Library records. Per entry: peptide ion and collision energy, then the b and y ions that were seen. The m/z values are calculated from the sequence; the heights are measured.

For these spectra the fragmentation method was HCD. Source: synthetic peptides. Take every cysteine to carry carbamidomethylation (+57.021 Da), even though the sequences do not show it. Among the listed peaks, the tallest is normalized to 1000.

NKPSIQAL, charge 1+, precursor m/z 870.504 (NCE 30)
132.102   30 <y1>;
243.145   70 <b2>;
331.198   100 <y3>;
540.314   170 <b5>;
628.366   1000 <y6>;
668.373   150 <b6>;
739.410   180 <b7>;
756.461   90 <y7>

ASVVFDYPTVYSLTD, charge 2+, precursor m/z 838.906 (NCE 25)
134.045   30 <y1>;
235.092   1000 <y2>;
258.145   300 <b3>;
348.177   110 <y3>;
357.213   450 <b4>;
435.209   100 <y4>;
504.282   140 <b5>;
598.272   300 <y5>;
619.309   180 <b6>;
782.372   250 <b7>;
895.441   630 <y8>;
980.472   60 <b9>;
1058.504   240 <y9>;
1079.541   240 <b10>;
1242.604   100 <b11>;
1320.599   80 <y11>;
1329.636   90 <b12>

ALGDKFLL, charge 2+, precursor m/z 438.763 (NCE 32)
132.102   547 <y1>;
185.128   609 <b2>;
242.150   31 <b3>;
245.186   109 <y2>;
357.177   62 <b4>;
392.254   47 <y3>;
485.272   125 <b5>;
520.349   156 <y4>;
632.340   469 <b6>;
635.376   109 <y5>;
692.398   1000 <y6>;
745.424   188 <b7>;
805.482   62 <y7>